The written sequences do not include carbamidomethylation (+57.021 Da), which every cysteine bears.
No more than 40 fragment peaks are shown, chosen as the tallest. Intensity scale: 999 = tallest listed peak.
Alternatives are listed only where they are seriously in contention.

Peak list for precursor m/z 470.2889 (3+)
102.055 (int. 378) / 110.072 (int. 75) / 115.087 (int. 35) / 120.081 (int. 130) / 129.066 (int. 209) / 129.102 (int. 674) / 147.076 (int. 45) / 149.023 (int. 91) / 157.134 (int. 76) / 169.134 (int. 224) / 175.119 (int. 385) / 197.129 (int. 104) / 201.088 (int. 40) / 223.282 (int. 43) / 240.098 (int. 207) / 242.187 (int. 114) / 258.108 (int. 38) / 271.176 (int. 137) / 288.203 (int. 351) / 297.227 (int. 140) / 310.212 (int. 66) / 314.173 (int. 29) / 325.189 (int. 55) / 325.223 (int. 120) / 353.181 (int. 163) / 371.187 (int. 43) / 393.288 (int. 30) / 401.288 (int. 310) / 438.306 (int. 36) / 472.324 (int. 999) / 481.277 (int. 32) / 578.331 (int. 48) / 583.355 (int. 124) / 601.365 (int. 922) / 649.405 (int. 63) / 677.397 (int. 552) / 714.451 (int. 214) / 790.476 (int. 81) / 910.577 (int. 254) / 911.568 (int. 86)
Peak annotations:
175.119  y1
288.203  y2
401.288  y3
472.324  y4
601.365  y5
714.451  y6
910.577  y8
258.108  b2
271.176  y2-NH3
583.355  y5-H2O
240.098  b2-H2O
353.181  b3-H2O
481.277  b4-H2O
578.331  b5-H2O
677.397  b6-H2O
790.476  b7-H2O
102.055  a1
169.134  PV-CO internal
197.129  PV internal
201.088  EA internal
242.187  IK internal
310.212  PVL internal
314.173  LEA internal
325.223  KPV internal
438.306  IKPV internal
Interpretation: EQIKPVLEAILR, secure
Modifications: none | Elemental formula: C64H113N17O18 | Calculated mass: 1407.8449 Da | Bonds covered: 8 of 11 | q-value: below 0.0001 | From protein: Uncharacterized protein (NVIE_010520, A0A060HF58) | Protein positions: 53-64

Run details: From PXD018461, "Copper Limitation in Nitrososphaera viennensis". The biological material was derived from Nitrososphaera viennensis EN76. Experimental condition: strain: EN76; material: cells; treatment: copper limitation (TETA chelator); time: 13 days; extract: TRIzol protein extract. Proteolysis was carried out with trypsin. Acquisition was done on Q Exactive Plus. Where isotope peaks gave a fragment's charge, it was converted to its singly charged m/z.